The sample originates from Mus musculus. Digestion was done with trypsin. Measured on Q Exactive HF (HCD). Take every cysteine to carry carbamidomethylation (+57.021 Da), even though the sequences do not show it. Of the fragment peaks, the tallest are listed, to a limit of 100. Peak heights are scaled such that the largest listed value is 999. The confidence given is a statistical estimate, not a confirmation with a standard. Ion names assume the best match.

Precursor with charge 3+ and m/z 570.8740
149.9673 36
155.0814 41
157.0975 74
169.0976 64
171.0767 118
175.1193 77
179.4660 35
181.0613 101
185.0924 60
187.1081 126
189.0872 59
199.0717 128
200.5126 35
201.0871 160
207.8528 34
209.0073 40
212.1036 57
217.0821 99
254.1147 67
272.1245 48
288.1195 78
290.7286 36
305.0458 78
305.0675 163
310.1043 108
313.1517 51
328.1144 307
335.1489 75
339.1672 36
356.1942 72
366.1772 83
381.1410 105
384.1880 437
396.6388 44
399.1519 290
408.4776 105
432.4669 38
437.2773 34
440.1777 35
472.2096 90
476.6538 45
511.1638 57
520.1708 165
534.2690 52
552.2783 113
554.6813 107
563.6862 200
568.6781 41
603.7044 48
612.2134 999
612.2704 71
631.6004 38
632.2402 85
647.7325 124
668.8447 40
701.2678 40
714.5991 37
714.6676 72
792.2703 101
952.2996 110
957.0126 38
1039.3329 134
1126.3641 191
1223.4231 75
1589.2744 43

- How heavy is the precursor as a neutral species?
  It comes to 1709.600 Da, via (m/z − 1.00728) × 3.

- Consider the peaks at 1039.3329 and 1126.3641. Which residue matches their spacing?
  With a residue mass of 87.0320, serine (S) matches the gap of 87.0312.

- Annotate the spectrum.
    175.1193 y1
  335.1489 y2
  472.2096 y3
  632.2402 y4
  792.2703 y5
  396.6388 y5++
  952.2996 y6
  476.6538 y6++
  1039.3329 y7
  520.1708 y7++
  1126.3641 y8
  563.6862 y8++
  1223.4231 y9
  612.2134 y9++
  647.7325 y10++
  217.0821 b2
  511.1638 y7-H2O++
  554.6813 y8-H2O++
  603.7044 y9-NH3++
  199.0717 b2-H2O
  328.1144 b3-H2O
  399.1519 b4-H2O
  189.0872 a2
  157.0975 internal PS-CO
  169.0976 internal AP
  185.0924 internal PS
  201.0871 internal EA
  254.1147 internal EAA-H2O
  272.1245 internal EAA
  288.1195 internal SEA

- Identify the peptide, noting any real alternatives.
  ESEAAPSSCCCHCR
Match confidence: 99%